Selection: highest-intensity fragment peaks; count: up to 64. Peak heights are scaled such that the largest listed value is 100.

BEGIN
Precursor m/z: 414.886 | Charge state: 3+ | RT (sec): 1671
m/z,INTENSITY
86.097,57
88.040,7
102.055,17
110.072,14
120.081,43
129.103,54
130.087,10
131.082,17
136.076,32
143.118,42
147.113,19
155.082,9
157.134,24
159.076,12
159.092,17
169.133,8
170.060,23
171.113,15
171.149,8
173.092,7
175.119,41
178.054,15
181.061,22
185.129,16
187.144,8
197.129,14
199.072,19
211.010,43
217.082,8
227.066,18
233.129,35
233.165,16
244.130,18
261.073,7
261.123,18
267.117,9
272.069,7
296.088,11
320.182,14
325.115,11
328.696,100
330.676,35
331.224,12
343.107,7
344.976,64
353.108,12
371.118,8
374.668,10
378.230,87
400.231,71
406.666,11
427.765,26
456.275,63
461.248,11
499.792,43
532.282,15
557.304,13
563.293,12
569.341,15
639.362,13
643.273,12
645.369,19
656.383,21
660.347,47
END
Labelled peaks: 175.119: y1; 331.224: y2; 656.383: y5; 328.696: y5^2; 378.230: y6^2; 427.765: y7^2; 456.275: y8^2; 499.792: y9^2; 557.304: y10^2; 639.362: y5-NH3; 320.182: y5-NH3^2; 227.066: b2-H2O; 371.118: b4-H2O; 102.055: a1; 217.082: a2; 244.130: internal-SGV; 88.040: Imm-D
Assignment: EDSGVVPVERR
Conf.: near certain, 99%
Calculated monoisotopic mass: 1241.6364 Da
Explained intensity: 34%
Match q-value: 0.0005
Protein's organism: Ectocarpus siliculosus
Peptide ends: one end was not made by the enzyme
Order not fixed by the main ion series: P7-E9

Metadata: The sample originates from Ectocarpus siliculosus. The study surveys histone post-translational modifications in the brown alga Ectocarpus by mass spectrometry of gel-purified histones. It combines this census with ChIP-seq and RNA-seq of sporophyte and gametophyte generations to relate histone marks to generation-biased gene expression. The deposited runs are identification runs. Experimental condition: strain: Ec32; material: histones from isolated nuclei; extract: acid-extracted histones, SDS-PAGE gel band, protease digest. Protein digestion was performed with trypsin. Instrument: Q Exactive HF-X; fragmentation: HCD.